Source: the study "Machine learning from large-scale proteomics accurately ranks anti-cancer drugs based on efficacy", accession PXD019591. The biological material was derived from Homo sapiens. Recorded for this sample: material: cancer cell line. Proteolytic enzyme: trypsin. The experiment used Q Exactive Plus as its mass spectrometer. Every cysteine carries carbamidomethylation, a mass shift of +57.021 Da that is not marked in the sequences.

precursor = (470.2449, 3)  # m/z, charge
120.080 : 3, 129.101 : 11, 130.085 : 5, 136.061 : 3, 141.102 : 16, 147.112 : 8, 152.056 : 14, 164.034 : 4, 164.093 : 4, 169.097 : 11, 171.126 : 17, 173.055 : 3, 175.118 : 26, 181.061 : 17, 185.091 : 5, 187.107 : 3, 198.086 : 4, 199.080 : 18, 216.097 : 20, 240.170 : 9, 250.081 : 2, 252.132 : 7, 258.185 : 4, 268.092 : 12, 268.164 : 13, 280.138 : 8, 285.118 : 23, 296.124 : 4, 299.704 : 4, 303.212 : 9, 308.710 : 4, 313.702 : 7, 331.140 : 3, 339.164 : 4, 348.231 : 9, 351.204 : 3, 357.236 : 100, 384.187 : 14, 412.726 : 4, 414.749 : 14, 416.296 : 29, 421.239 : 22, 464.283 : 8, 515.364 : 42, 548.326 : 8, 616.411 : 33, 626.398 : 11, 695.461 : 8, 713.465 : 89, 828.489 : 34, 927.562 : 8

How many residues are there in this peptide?
It has 12 residues.

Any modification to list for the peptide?
Modified: yes (phosphorylation on S3).

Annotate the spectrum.
175.118 = y1; 198.086 = b2-H2O; 216.097 = b2; 258.185 = y4++; 285.118 = b3-H3PO4; 299.704 = y5-H2O++; 303.212 = y2; 308.710 = y5++; 348.231 = y6-H2O++; 357.236 = y6++; 384.187 = b4-H3PO4; 414.749 = y7++; 416.296 = y3; 464.283 = y8++; 515.364 = y4; 548.326 = y10-H3PO4++; 616.411 = y5; 713.465 = y6; 828.489 = y7; 927.562 = y8

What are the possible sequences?
SQS[Phospho]VVDPTVLKR
Confidence in the match: 99%

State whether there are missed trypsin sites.
Yes: after K11 (1 in all).

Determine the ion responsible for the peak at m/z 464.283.
The peak at m/z 464.283 is assigned to y8++, which represents the last 8 residues (VDPTVLKR), charge 2+.

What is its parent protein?
Clavesin-2 (CLVS2, Q5SYC1), residues 300 to 311.

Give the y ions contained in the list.
y1, y2, y3, y4, y5, y6, y7 and y8.